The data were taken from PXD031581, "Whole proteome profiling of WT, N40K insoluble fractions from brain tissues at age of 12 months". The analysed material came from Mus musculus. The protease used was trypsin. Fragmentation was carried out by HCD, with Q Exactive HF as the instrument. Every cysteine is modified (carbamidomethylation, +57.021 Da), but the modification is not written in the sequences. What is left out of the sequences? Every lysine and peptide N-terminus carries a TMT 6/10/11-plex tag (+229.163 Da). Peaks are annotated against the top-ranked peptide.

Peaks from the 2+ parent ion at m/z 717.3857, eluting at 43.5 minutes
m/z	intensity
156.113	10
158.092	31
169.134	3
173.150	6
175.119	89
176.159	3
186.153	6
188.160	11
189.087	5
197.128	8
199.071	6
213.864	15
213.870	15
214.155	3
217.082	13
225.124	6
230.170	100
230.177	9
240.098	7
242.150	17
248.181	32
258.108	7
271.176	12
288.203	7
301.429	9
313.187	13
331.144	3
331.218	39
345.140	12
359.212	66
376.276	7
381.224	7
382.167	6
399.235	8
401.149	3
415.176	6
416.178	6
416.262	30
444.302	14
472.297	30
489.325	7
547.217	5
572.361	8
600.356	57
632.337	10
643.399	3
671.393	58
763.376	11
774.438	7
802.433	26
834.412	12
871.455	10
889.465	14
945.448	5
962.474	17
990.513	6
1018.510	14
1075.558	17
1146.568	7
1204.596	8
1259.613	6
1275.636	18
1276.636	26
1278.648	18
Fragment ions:
  175.119 y1
  288.203 y2
  416.262 y3
  632.337 y5
  763.376 y6
  834.412 y7
  962.474 y8
  1075.558 y9
  359.212 b1
  472.297 b2
  600.356 b3
  671.393 b4
  802.433 b5
  889.465 b6
  1018.510 b7
  1146.568 b8
  158.092 y1-NH3
  271.176 y2-NH3
  399.235 y3-NH3
  945.448 y8-NH3
  871.455 b6-H2O
  331.218 a1
  444.302 a2
  572.361 a3
  643.399 a4
  774.438 a5
  990.513 a7
  189.087 int SE-CO
  199.071 int SE-H2O
  214.155 int LQ-CO
  217.082 int SE
  240.098 int EQ-H2O
  242.150 int LQ
  258.108 int EQ
  313.187 int LQA
  331.144 int QAM
  345.140 int SEQ
  230.170 intact tag
Peptide: ELQAMSEQLR (high, 99%)
Mods: only the fixed ones
Molecular formula: C57[13C]4H105N16[15N]O20S
Calculated mass: 1432.7547 Da
Intensity explained: 75%
Bonds covered: 9 of 9
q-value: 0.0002
Protein's organism: Mus musculus
Measured neutral mass: 1432.757 Da